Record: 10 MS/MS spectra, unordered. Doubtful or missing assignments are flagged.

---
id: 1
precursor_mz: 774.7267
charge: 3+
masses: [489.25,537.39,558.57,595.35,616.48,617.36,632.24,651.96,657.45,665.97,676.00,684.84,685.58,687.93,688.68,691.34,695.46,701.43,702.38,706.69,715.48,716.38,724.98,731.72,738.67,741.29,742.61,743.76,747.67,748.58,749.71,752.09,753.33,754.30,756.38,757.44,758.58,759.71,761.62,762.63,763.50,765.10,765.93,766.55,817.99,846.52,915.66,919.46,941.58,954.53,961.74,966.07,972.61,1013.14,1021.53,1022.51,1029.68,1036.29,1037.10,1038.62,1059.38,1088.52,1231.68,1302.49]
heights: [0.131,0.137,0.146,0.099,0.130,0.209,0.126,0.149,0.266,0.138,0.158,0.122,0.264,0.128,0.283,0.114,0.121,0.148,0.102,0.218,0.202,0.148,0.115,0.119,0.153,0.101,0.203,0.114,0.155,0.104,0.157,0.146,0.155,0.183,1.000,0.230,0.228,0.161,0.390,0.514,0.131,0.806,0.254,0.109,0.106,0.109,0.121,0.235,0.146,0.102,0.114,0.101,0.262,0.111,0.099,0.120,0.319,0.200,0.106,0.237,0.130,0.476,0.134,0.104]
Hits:
  VM[+15.9949]PTLVVYTAN[+0.9840]GSGGGLAQNDIK, 0.95
Modifications: oxidation on M2 and deamidation on N11
Interpreted peaks:
y4 489.25
y13++ 616.48
y5 617.36
y14++ 651.96
b6 657.45
b13++ 676.00
b7 756.38
b7 13C 757.44
b16++ 761.62
b17++ 817.99
y9 915.66
b8 919.46
y10-H2O 954.53
y10 972.61
y21-H2O++ 1029.68
y21++ 1038.62
b22++ 1088.52
y13 1231.68

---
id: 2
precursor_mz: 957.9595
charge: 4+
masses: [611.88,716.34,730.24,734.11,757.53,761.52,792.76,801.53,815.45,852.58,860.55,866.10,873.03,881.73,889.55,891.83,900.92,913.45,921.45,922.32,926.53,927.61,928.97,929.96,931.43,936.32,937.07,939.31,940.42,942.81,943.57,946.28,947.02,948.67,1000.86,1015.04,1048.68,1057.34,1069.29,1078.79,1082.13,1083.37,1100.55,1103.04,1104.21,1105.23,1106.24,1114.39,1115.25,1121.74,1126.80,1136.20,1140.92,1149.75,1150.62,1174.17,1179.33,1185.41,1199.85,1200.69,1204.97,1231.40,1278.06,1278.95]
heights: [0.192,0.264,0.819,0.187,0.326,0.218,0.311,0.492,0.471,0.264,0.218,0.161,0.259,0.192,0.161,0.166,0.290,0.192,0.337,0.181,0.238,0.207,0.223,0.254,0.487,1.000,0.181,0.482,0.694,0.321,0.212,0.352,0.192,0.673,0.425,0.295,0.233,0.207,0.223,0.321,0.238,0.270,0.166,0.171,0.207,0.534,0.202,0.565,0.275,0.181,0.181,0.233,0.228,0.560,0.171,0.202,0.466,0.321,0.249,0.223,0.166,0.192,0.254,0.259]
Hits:
  TDASTNANNKVDAEVAAQNAITGIGKNDYDN[+0.9840]GTAEFK, 0.65
  TDASTNANNKVDAEVAAQNAITGIGKN[+0.9840]DYDNGTAEFK, 0.20
Interpreted peaks (best match):
b14++ 716.34
b16++ 801.53
y15++ 815.45
y16++ 866.10
b9 889.55
b18++ 900.92
y19++ 1015.04
y20++ or b32+++ 1078.79
b22++ 1100.55
y21++ 1114.39
b35+++ 1179.33
b24++ 1185.41
y23++ 1199.85
b12 1231.40
b26++ 1278.06

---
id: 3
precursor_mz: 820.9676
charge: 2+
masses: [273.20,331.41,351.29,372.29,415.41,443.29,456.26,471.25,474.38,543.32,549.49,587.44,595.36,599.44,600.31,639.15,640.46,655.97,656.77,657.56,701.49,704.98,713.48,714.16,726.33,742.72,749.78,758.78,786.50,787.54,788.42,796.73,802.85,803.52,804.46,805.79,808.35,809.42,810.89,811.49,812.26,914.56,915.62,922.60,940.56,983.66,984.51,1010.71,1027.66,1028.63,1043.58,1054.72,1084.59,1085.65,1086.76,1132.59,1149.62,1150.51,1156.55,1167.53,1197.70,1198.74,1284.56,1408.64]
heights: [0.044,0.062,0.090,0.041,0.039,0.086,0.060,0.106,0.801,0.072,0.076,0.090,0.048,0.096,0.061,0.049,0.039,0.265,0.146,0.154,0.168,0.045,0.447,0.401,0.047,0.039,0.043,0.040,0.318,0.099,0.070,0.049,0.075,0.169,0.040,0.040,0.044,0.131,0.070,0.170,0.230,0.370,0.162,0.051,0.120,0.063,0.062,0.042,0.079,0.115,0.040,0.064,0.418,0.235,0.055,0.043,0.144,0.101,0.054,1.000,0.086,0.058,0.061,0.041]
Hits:
  VDDLLGLKENVIVGR with an M+1 precursor, 0.90
Modifications: none
Interpreted peaks:
y3 331.41
a4 415.41
b4 443.29
y5 543.32
b6-H2O 595.36
y11++ 599.44
y6-NH3 640.46
y12++ 655.97
y6 657.56
y13++ 713.48
b7 726.33
y7 786.50
y7 13C 787.54
p-H2O++ 811.49
y8 914.56
y8 13C 915.62
b9 983.66
y9-NH3 1010.71
y9 1027.66
y10 1084.59
y10 13C 1085.65
y11 1197.70
y11 13C 1198.74

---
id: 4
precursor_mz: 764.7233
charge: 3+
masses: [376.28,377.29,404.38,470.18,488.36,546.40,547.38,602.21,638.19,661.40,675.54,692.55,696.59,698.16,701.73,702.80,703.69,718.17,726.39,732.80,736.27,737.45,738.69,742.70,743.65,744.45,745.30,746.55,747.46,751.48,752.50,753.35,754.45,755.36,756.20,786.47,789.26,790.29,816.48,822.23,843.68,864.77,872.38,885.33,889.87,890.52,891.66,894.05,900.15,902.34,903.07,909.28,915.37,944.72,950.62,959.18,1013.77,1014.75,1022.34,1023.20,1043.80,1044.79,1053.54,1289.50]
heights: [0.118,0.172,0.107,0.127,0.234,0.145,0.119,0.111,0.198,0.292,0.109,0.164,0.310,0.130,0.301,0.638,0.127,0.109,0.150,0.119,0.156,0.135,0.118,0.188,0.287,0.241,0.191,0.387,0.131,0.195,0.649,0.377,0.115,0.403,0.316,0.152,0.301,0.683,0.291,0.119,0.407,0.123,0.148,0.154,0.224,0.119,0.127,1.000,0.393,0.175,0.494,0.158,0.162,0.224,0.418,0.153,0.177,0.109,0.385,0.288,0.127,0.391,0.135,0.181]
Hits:
  SVGMLPLSEM[+15.9949]VEIQTN[+0.9840]AAGVTK, 0.85
Modifications: oxidation on M10 and deamidation on N16
Interpreted peaks:
y4 404.38
b5-H2O 470.18
b5 488.36
y6 546.40
y7 661.40
b13++ 701.73
b15++ 816.48
y9-H2O 872.38
y9 890.52
y17++ 903.07
y20++ 1053.54
b12 1289.50

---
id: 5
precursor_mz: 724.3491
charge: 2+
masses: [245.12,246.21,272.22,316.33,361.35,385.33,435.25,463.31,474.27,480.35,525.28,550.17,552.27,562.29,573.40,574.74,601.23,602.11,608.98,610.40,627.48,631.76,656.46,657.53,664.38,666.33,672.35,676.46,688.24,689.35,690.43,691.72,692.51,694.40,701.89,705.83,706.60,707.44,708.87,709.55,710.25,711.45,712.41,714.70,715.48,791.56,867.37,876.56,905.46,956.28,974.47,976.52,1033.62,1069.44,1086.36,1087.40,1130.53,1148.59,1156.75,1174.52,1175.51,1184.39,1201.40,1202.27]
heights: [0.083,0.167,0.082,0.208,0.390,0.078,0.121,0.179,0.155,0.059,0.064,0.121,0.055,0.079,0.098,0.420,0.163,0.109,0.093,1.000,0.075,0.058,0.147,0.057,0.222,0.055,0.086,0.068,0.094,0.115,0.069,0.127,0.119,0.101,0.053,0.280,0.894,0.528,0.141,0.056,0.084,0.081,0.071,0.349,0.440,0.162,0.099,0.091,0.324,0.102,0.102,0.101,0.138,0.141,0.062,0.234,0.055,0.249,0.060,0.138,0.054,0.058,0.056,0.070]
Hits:
  DIAN[+0.9840]GANAM[+15.9949]VIDAR, 0.99
Modifications: deamidation on N4 and oxidation on M9
Interpreted peaks:
y2 246.21
a3 272.22
y3 361.35
y4 474.27
b6-H2O 525.28
y5 573.40
y11++ 574.74
y12++ 610.40
b8-H2O 710.25
p-H2O++ 715.48
y7 791.56
y8 905.46
b10 974.47
y9 976.52
y10 1033.62
b11-H2O 1069.44
b11 1087.40
y11-H2O 1130.53
y11 1148.59
b12-H2O 1184.39

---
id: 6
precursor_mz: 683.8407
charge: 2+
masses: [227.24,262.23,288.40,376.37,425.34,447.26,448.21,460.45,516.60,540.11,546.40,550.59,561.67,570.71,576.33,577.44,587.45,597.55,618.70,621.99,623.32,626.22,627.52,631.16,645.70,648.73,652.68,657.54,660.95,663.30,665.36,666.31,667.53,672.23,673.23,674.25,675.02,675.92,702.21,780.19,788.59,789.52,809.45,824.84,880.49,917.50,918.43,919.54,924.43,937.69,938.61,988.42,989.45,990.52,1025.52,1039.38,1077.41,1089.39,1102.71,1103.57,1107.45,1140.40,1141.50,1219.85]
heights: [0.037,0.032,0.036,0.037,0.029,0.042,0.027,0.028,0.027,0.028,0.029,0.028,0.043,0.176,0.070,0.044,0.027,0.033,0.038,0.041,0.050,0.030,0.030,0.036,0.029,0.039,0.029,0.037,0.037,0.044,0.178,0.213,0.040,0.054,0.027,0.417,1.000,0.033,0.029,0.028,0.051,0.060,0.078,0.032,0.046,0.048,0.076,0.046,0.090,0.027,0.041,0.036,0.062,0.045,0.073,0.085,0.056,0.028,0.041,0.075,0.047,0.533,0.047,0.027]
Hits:
  ILTDN[+0.9840]GEYAEIK, 0.99
Modifications: deamidation on N5
Interpreted peaks:
b2 227.24
b4-H2O 425.34
y10++ 570.71
y5 623.32
p-H2O++ 675.02
y7 809.45
y8 924.43
y9 1039.38
b10-H2O 1089.39
b10 1107.45
y10 1140.40
y10 13C 1141.50

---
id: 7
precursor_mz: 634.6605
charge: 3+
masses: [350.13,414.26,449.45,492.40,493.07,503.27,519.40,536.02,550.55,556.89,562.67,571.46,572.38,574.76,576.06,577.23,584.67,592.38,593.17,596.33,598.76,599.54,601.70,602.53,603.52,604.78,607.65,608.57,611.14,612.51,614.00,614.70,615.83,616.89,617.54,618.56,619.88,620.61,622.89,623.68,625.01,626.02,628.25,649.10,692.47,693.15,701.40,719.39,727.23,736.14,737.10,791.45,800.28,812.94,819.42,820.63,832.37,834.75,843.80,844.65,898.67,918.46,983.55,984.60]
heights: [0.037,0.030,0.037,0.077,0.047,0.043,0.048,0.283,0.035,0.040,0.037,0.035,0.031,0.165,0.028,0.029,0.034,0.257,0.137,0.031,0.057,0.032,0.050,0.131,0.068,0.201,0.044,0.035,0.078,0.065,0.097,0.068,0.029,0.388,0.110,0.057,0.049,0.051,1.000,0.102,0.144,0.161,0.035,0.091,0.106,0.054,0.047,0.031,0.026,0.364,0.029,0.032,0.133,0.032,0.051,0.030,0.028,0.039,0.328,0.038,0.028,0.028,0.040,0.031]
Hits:
  N[+0.9840]TSQSSIISPSLHFGTPK, 0.55
  NTSQ[+0.9840]SSIISPSLHFGTPK, 0.30
Interpreted peaks (best match):
y10++ 536.02
y11++ 592.38
y12++ 649.10
y13++ 692.47
b7 719.39
y14++ 736.14
y15++ 800.28
b8 832.37
y16++ 843.80
y9 983.55
y9 13C 984.60

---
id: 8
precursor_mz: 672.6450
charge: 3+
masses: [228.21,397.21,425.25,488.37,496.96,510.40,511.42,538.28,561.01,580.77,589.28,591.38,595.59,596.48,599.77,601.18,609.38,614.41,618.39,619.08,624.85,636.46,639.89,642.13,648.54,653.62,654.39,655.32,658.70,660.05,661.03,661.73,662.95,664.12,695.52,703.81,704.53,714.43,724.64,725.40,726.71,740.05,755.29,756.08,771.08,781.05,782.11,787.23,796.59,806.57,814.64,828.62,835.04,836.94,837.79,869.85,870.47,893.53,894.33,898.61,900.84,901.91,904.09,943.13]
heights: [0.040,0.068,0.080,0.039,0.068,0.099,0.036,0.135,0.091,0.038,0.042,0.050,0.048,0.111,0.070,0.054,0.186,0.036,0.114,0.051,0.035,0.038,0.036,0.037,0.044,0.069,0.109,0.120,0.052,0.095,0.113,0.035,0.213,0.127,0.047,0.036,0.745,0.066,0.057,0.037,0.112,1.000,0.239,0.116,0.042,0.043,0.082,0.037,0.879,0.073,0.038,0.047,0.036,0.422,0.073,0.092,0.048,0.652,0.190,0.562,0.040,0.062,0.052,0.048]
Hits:
  GYGFIAGDN[+0.9840]GNQYFVHQK, 0.75
  GYGFIAGDNGN[+0.9840]QYFVHQK, 0.10
Interpreted peaks (best match):
b4 425.25
a5 510.40
b5 538.28
y9++ 561.01
b6-H2O 591.38
b6 609.38
y10++ 618.39
y12++ 704.53
y13++ 740.05
y14++ 796.59
y15++ 869.85
y16++ 898.61

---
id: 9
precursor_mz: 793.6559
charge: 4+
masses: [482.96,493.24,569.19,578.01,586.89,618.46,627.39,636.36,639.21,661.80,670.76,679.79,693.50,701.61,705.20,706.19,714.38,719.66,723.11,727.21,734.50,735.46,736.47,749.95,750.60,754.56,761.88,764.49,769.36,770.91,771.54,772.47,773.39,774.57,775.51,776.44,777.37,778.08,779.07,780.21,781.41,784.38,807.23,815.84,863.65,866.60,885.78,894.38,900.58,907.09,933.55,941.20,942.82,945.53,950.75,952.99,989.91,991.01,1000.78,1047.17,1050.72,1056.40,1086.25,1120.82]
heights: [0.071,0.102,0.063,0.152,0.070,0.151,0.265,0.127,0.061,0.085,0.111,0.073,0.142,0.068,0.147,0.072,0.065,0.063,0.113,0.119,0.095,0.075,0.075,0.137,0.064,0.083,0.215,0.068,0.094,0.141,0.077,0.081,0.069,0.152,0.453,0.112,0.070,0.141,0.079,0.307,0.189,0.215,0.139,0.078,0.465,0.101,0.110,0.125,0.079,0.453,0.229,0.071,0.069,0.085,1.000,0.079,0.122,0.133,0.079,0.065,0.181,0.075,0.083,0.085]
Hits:
  TFHIGGAASASATVSSININNDGVVHFENLK with an M+1 precursor, 0.85
Modifications: none
Interpreted peaks:
y8++ 493.24
b13++ 586.89
b14++ or y11++ 636.36
b15++ 679.79
y12++ 693.50
y13++ 749.95
y6-H2O 769.36
b17++ 780.21
y15++ 863.65
y16++ 907.09
y17++ or b20++ 950.75
y19++ 1050.72
y20++ 1086.25

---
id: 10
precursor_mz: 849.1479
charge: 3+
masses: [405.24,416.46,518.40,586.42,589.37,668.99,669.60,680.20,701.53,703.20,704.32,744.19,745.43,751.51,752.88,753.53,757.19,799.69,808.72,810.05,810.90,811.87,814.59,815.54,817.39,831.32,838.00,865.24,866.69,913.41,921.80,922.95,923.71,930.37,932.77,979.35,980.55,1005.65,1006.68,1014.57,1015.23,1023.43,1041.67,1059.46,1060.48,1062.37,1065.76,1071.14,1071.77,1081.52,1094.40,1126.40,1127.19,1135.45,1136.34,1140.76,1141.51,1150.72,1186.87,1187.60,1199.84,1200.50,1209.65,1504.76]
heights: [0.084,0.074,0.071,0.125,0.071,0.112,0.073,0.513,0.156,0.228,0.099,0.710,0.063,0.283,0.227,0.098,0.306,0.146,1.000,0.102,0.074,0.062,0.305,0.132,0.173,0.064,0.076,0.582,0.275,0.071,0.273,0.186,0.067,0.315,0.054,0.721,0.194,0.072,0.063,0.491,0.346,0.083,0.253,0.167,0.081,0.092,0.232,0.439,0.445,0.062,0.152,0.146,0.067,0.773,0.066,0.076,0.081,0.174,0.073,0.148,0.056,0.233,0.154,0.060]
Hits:
  IYQLADLLEQPVVNILDGLGIVK with a sodium ion in place of a proton (+21.982 Da); the site is not settled, 0.90
Interpreted peaks:
b3 405.24
y4 416.46
b4 518.40
y6 586.42
b5 589.37
y13++ 668.99
y7 701.53
b12++ 703.20
b13-H2O++ 744.19
b13++ 752.88
y15-H2O++ 799.69
y15++ 808.72
b14++ 810.05
y8 814.59
y8 13C 815.54
b7 817.39
y16++ 865.24
b15++ 866.69
y17++ 921.80
b8 930.37
y18++ 979.35
y19-H2O++ 1005.65
y19++ 1014.57
y10 1041.67
b19++ 1065.76
y20++ 1071.14
b9 1081.52
b20++ 1094.40
y21++ 1135.45
y11 1140.76
b21++ 1150.72
b22++ 1200.50
b10 1209.65
b13 1504.76

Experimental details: The study covers Bathymodiolus thermophilus and Bathymodiolus azoricus. Proteins were cut into peptides with trypsin. Expect fragment mass errors of up to 0.5 m/z.